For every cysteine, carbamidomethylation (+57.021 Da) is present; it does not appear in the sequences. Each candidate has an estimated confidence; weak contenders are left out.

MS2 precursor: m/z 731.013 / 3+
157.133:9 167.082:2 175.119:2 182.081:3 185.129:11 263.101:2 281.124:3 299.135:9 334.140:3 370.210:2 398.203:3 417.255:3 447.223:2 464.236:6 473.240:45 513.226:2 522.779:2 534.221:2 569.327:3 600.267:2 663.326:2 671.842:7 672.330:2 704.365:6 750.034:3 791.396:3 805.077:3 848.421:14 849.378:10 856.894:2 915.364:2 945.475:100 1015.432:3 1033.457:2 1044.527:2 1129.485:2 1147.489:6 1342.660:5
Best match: IAFDAESDPSNVPGSGTEK(+114.04)R
Estimated probability: 99%
PTMs: a diglycine remnant of ubiquitin on K19
Matched intensity: 90%
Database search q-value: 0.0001
Protein: Engulfment and cell motility protein 2 (Elmo2, Q8BHL5)
Neutral mass: 2190.017 Da
Peak assignments: 175.119 y1 +R; 417.255 y2 +K(+114.04); 704.365 y5 +GTE; 791.396 y6 +S; 848.421 y7 +G; 945.475 y8 +P; 473.240 y8²⁺; 1044.527 y9 +V; 522.779 y9²⁺; 1342.660 y12 +PSN; 671.842 y12²⁺; 185.129 b2 +IA; 447.223 b4 +FD; 849.378 b8; 1033.457 b10 +PS; 1147.489 b11 +N; 464.236 y8-H2O²⁺; 663.326 y12-NH3²⁺; 1015.432 b10-H2O; 1129.485 b11-H2O; 157.133 a2; 263.101 int FD; 281.124 int PSN-H2O; 299.135 int PSN; 334.140 int AFD; 398.203 int PSNV

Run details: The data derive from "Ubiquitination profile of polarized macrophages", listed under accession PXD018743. Species sampled: Mus musculus. Sample details: material: macrophages; treatment: lipopolysaccharide; extract: K-ε-GG ubiquitin remnant peptide enrichment. Proteins were cut into peptides with trypsin. Instrument used: Q Exactive. Fragmentation used: HCD.